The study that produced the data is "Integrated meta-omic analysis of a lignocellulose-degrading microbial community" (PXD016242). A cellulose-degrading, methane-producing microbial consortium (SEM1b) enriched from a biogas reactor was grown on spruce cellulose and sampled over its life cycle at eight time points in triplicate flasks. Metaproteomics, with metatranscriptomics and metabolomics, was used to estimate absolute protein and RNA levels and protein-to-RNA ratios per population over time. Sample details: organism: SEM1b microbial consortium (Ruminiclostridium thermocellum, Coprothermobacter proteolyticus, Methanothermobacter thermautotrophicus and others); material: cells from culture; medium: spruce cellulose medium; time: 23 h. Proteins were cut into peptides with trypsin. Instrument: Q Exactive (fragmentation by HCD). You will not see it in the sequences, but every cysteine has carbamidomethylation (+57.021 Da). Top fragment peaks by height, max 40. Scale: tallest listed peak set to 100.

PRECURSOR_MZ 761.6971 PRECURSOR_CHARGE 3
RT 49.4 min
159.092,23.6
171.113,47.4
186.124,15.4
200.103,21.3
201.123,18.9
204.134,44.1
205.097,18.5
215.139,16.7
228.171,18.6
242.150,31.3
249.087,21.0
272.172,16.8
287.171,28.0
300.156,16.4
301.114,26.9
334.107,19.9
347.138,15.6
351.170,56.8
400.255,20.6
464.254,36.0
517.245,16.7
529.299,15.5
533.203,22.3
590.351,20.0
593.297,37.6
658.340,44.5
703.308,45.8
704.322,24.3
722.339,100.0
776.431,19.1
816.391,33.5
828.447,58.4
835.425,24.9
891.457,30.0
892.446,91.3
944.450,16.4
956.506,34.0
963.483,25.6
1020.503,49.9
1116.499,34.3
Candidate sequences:
#1 GIAQM(+15.99)ADIQGDFGAGIEELM(+15.99)GK (very high)
Calculated mass: 2282.0559 Da
Bond coverage: 16 of 21
Observed mass: 2282.069 Da
Order taken from the database: G1-I2, Q4-M5, A6-D7, G10-D11, G21-K22
Peak annotations:
159.092,23.6 "n/a"
171.113,47.4 "b2+"
186.124,15.4 "y2-H2O+"
200.103,21.3 "internal AQ"
201.123,18.9 "n/a"
204.134,44.1 "y2+"
205.097,18.5 "internal FG"
215.139,16.7 "n/a"
228.171,18.6 "n/a"
242.150,31.3 "b3+"
249.087,21.0 "n/a"
272.172,16.8 "n/a"
287.171,28.0 "y3-CH4SO+"
300.156,16.4 "internal ADI"
301.114,26.9 "internal QGD"
334.107,19.9 "internal M(+15.99)AD"
347.138,15.6 "internal AQM(+15.99)"
351.170,56.8 "y3+"
400.255,20.6 "y4-CH4SO+"
464.254,36.0 "y4+"
517.245,16.7 "b5+"
529.299,15.5 "y5-CH4SO+"
533.203,22.3 "n/a"
590.351,20.0 "n/a"
593.297,37.6 "y5+"
658.340,44.5 "y6-CH4SO+"
703.308,45.8 "b7+"
704.322,24.3 "y6-H2O+"
722.339,100.0 "y6+"
776.431,19.1 "n/a"
816.391,33.5 "b8+"
828.447,58.4 "y8-CH4SO+"
835.425,24.9 "y7+"
891.457,30.0 "n/a"
892.446,91.3 "y8+"
944.450,16.4 "b9+"
956.506,34.0 "y10-CH4SO+"
963.483,25.6 "y9+"
1020.503,49.9 "y10+"
1116.499,34.3 "b11+"